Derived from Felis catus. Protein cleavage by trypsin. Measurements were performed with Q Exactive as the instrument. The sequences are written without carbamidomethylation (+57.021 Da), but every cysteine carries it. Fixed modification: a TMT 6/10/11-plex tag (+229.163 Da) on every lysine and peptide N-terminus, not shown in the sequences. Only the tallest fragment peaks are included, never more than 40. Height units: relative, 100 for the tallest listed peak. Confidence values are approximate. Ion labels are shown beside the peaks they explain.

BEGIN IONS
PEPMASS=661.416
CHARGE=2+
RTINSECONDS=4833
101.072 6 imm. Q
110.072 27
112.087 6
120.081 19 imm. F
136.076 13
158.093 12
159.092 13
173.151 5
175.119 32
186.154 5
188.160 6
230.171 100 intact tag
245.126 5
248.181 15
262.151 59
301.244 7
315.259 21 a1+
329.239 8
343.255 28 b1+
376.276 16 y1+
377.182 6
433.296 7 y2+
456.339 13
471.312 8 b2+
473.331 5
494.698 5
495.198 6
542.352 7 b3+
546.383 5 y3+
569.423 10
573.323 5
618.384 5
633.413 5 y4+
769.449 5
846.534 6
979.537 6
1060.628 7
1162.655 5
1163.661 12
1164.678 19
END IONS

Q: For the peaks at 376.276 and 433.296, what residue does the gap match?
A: The spacing of 57.020 matches glycine (G), whose residue mass is 57.021.

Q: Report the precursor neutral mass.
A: Taking the proton mass 1.00728 off the m/z and then multiplying by 2 gives 1320.817 Da.

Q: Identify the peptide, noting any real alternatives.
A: LQAFSLGK
Estimated probability: 99%

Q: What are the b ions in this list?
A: b1, b2 and b3.